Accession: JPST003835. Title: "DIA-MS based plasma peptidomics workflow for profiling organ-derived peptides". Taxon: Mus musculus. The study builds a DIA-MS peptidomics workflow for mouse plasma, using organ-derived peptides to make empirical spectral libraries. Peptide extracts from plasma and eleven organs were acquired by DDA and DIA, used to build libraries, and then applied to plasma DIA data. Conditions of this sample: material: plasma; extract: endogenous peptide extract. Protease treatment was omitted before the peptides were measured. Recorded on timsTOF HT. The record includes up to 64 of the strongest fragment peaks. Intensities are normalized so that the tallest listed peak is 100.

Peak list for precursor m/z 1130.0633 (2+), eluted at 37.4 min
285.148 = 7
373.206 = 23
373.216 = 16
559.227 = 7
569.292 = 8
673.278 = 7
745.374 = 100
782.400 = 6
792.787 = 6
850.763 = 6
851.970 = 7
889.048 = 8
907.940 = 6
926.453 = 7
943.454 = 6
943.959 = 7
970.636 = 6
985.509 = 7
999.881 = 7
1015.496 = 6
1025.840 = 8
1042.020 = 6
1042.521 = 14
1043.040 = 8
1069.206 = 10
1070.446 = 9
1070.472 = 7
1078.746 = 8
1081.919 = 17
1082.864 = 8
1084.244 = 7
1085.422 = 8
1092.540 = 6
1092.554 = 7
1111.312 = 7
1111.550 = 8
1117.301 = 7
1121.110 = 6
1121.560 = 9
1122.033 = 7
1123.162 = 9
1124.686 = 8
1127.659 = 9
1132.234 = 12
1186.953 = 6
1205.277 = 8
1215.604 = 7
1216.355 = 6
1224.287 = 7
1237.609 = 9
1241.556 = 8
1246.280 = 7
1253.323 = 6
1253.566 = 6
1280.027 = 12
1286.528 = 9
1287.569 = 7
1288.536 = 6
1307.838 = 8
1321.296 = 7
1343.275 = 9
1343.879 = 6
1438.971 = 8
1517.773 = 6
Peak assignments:
y4	373.206
y8	745.374
b5	559.227
b6	673.278
b11	1215.604
b17²⁺	943.959
b19²⁺	1042.020
b20²⁺	1092.554
prec-NH3²⁺	1121.560
internal-PSTSPV	569.292
b19²⁺ 13C	1042.521
Peptide: TDVQDNSISVRWLPSTSPVTG (very likely, 90%)
Elemental formula: C97H155N27O35
Error: -2.6 ppm
Intensity explained: 32%
Bond coverage: 7 of 20
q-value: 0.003
Protein match: Fibronectin (Fn1, P11276)
Location: 1641-1661
Organism: Mus musculus
Neutral mass: 2258.112 Da
Order not shown by the fragments: T1-D5, S7-R11, W12-L13, P14-S17, P18-V19